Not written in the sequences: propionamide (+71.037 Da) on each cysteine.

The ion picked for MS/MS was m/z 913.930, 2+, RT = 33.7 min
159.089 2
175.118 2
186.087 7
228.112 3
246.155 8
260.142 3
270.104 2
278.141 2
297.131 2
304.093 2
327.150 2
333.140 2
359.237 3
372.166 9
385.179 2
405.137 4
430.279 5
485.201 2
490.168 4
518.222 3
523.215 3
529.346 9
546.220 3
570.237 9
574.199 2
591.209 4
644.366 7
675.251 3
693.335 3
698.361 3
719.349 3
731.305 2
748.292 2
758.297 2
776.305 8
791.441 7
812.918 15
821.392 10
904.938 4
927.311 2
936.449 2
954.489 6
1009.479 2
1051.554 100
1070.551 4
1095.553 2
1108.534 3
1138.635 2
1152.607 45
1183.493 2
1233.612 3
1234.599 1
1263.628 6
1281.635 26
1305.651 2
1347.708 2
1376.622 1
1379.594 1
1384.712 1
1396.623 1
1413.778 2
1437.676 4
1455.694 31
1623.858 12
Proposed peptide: GQWCETPYFDVAIAR (confidence 99%)
Modified residues: only the fixed ones
Calculated monoisotopic mass: 1825.8458 Da
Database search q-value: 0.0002
Precursor neutral mass: 1825.845 Da
Order not fixed by the main ion series: G1-Q2
Assigned peaks: 175.118 y1, 246.155 y2, 359.237 y3, 430.279 y4, 529.346 y5, 644.366 y6, 791.441 y7, 954.489 y8, 1051.554 y9, 1152.607 y10, 1281.635 y11, 1455.694 y12, 821.392 y13^2, 186.087 b2, 372.166 b3, 546.220 b4, 675.251 b5, 776.305 b6, 1183.493 b9, 1263.628 y11-18, 1437.676 y12-18, 719.349 y12-18^2, 758.297 b6-18, 1379.594 b11-18, 904.938 precursor-18^2, 523.215 internal PYFD, 159.089 Imm-W

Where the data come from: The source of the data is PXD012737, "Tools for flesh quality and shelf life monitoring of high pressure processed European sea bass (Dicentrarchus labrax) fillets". Organism: Dicentrarchus labrax. Digestion of the proteins employed trypsin. MS instrument: TripleTOF 5600.